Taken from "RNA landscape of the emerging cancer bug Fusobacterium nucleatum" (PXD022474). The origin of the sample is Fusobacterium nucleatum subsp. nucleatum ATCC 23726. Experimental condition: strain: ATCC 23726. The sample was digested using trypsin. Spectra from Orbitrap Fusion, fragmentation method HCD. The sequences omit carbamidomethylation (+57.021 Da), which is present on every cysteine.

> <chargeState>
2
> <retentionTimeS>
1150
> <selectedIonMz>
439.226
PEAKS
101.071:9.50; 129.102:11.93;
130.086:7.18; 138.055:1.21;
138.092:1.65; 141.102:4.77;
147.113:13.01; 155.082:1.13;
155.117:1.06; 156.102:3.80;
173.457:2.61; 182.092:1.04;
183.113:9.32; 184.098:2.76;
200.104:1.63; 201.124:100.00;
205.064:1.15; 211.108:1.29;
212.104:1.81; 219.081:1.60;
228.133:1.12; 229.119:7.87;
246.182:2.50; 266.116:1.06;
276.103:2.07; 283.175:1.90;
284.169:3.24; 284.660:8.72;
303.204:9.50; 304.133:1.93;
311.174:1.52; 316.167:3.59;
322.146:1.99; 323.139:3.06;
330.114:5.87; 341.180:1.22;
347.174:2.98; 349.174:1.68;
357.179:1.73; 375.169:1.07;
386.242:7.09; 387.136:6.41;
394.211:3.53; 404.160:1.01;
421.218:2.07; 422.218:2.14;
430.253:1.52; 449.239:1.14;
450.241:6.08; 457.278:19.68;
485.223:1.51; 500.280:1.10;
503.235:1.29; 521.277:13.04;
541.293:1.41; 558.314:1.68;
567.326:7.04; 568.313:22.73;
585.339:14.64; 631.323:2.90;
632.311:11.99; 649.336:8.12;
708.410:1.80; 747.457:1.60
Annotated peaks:
147.113,y1
246.182,y2
303.204,y3
450.241,y4
521.277,y5
649.336,y6
229.119,b2
357.179,b3
129.102,y1-H2O
130.086,y1-NH3
386.242,y4-CH4SO
457.278,y5-CH4SO
585.339,y6-CH4SO
632.311,y6-NH3
211.108,b2-H2O
201.124,a2
200.104,QA internal
205.064,M[Oxidation]G internal
219.081,AM[Oxidation] internal
276.103,AM[Oxidation]G internal
304.133,M[Oxidation]GV internal
375.169,AM[Oxidation]GV internal
404.160,QAM[Oxidation]G internal
101.071,immonium Q
Plausible peptides:
1. DLQAM[Oxidation]GVK, probability 99%
Mods: oxidation on M5
Chemical formula: C36H64N10O13S
Calculated mass: 876.4375 Da
Backbone bonds with an ion: 6 of 7
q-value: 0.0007
Protein's organism: Fusobacterium nucleatum
Precursor neutral mass: 876.437 Da
Stretches of unproven order: D1-L2